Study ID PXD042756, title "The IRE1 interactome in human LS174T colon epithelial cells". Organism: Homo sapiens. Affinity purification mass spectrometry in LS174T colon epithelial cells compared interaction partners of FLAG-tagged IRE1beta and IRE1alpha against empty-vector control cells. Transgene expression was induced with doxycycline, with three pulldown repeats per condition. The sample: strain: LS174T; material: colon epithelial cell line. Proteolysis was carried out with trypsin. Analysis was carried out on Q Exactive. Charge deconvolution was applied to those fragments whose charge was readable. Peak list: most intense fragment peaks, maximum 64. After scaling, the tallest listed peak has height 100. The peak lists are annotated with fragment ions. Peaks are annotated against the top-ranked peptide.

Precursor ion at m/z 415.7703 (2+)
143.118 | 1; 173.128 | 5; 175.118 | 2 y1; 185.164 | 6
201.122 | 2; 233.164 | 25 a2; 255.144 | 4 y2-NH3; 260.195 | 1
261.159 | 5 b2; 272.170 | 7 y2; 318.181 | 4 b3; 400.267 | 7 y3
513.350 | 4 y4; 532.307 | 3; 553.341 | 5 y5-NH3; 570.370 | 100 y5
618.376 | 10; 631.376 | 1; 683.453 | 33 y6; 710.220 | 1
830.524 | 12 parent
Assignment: FLGLKPR, probability 0.90
Mods: none
Calculated monoisotopic mass: 829.5174 Da
Precursor mass error: +10.4 ppm
Matched intensity: 87%
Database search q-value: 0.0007
Measured neutral mass: 829.526 Da
Order not shown by the fragments: none